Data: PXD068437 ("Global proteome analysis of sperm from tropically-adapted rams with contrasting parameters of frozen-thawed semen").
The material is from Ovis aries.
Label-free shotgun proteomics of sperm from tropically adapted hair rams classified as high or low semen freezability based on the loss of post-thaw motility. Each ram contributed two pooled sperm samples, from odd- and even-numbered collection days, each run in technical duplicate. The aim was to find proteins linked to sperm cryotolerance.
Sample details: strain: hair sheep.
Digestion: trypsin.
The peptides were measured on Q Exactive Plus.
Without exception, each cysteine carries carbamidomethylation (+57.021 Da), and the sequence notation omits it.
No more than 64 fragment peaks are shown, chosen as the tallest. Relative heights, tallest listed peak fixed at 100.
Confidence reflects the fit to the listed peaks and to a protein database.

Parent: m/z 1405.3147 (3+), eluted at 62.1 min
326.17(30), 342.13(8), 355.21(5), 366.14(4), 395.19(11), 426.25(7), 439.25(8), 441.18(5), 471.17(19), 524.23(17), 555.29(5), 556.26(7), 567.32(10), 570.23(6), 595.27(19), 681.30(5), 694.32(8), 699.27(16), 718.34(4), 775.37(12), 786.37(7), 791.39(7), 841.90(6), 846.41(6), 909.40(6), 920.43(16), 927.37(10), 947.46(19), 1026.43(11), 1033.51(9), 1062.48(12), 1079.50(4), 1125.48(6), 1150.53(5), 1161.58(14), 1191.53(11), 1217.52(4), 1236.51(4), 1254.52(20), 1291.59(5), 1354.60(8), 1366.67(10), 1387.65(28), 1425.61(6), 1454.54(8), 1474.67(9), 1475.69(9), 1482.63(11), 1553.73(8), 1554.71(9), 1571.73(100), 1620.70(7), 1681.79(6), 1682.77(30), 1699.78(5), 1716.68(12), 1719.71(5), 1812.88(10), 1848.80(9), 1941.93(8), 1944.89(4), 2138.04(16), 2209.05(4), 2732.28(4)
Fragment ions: 355.21 -> y3+; 426.25 -> y4+; 555.29 -> y5+; 718.34 -> y6+; 775.37 -> y7+; 846.41 -> y8+; 947.46 -> y9+; 1062.48 -> y10+; 1191.53 -> y11+; 1387.65 -> y13+; 694.32 -> y13++; 1474.67 -> y14+; 1571.73 -> y15+; 786.37 -> y15++; 1699.78 -> y16+; 1812.88 -> y17+; 1941.93 -> y18+; 2138.04 -> y20+; 2209.05 -> y21+; 2732.28 -> y26+; 1366.67 -> y26++; 1944.89 -> y36++; 326.17 -> b3+; 927.37 -> b8+; 1482.63 -> b13+; 1553.73 -> y15-H2O+; 1554.71 -> y15-NH3+; 1681.79 -> y16-H2O+; 1682.77 -> y16-NH3+; 841.90 -> y16-NH3++; 342.13 -> int. PDE; 395.19 -> int. EPPA; 439.25 -> int. PVEI; 471.17 -> int. PDEE; 524.23 -> int. PPAEE; 556.26 -> int. PLSEE; 595.27 -> int. PPAEEA; 699.27 -> int. PMPDEE; 1475.69 -> y14+ isotope
First choice: VEPMPDEEPLSEEPPAEEAPVEIQPSPVEDTAGYEAHAK
Estimated confidence: 99%
Formula: C183H277N43O69S | Monoisotopic mass: 4212.9209 Da | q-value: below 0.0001 | From protein: TAFII28-like protein domain-containing protein (JEQ12_007955, A0A836CTE0) | Residues the ladder does not order: V1-P3, M4-E8, P9-E13, P14-E18, P20-V21, P27-V28, H37-K39